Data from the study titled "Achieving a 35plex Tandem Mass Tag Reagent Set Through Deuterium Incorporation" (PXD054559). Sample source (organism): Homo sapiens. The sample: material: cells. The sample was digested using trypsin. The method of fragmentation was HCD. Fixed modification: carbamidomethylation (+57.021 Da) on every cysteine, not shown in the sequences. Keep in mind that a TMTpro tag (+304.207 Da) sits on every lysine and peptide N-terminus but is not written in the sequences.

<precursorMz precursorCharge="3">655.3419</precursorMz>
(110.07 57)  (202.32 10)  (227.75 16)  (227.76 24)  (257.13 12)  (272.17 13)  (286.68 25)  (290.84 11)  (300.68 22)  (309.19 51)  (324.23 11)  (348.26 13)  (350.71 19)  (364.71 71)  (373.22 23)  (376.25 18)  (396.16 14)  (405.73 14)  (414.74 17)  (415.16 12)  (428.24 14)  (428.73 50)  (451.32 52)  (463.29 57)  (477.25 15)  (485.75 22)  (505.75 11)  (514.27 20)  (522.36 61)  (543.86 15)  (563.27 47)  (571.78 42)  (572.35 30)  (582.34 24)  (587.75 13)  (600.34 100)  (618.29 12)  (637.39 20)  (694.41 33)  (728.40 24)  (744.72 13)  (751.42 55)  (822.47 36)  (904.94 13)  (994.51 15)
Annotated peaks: y1 +K = 451.32 | y2 +A = 522.36 | y3 +D = 637.39 | y4 +G = 694.41 | y5 +G = 751.42 | y6 +A = 822.47 | y8 +GD = 994.51 | b1 +A = 376.25 | b2 +S = 463.29 | b3 +H = 600.34 | b3++ = 300.68 | b4 +Q = 728.40 | b4++ = 364.71 | b5++ +Q = 428.73 | b6++ +N = 485.75 | b7++ +G = 514.27 | b8++ +D = 571.78 | b3-H2O = 582.34 | b6-NH3++ = 477.25 | b7-NH3++ = 505.75 | b8-NH3++ = 563.27 | a1 = 348.26 | a3 = 572.35 | internal QQ = 257.13 | internal QNGD = 415.16 | H immonium = 110.07
Likeliest peptide: ASHQQNGDAGGDAK [0.99]
PTMs: only the fixed ones; Formula: C68[13C]14H132N22[15N]4O29; Calculated monoisotopic mass: 1963.0005 Da; Precursor mass error: +1.7 ppm; Explained intensity: 74%; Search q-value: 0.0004; Protein match: Pseudouridylate synthase RPUSD2 (RPUSD2, Q8IZ73); Protein's organism: Homo sapiens; Order not fixed by the main ion series: none